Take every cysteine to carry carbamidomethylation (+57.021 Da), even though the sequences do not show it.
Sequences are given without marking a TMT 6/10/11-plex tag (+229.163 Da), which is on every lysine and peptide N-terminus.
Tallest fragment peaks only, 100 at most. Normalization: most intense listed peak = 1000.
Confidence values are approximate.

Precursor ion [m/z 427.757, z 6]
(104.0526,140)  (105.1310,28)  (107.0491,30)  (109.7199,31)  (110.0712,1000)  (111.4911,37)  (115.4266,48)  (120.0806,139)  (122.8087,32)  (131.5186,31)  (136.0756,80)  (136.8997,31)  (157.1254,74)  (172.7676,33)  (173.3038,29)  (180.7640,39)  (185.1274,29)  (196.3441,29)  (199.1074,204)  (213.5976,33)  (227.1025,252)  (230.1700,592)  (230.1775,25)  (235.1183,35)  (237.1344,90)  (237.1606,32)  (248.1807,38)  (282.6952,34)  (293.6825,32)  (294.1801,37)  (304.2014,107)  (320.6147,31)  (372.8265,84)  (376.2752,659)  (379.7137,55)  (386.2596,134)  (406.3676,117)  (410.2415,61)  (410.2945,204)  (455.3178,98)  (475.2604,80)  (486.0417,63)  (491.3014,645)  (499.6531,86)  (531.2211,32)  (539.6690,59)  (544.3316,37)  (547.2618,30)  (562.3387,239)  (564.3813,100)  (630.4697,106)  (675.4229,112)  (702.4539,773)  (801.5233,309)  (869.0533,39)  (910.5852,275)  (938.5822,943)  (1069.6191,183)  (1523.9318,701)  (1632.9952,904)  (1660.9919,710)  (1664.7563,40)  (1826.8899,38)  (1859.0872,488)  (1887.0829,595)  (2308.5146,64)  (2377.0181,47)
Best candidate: KDVHMPKHPELADK
How sure: 99%
Could also be: none found
Monoisotopic mass: 2560.4971 Da | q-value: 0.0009 | Residues the ladder does not order: K1-D2, P6-K7, P9-E10
Assigned peaks:
* 104.0526 = imm(M)
* 110.0712 = imm(H)
* 185.1274 = int(LA)
* 199.1074 = int(PE-CO)
* 227.1025 = int(PE)
* 230.1700 = intact tag
* 235.1183 = int(HP)
* 237.1344 = int(VH)
* 376.2752 = y1
* 455.3178 = int(PK)
* 491.3014 = y2
* 544.3316 = y3-H2O
* 562.3387 = y3
* 675.4229 = y4
* 702.4539 = b2
* 801.5233 = b3
* 910.5852 = a4
* 938.5822 = b4
* 1069.6191 = b5
* 1523.9318 = b7
* 1632.9952 = a8
* 1660.9919 = b8
* 1859.0872 = a10
* 1887.0829 = b10

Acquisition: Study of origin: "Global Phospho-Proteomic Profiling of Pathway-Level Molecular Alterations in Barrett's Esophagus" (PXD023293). The sample analysed here came from Homo sapiens. Sample details: material: esophageal biopsy; multiplexed: Barrett's esophagus, paired adjacent normal and non-Barrett's control biopsies. Cleavage enzyme: trypsin. Data acquired on Q Exactive HF-X. These are deconvoluted peaks, so an ion of higher charge, the precursor included, can appear at its 1+ m/z.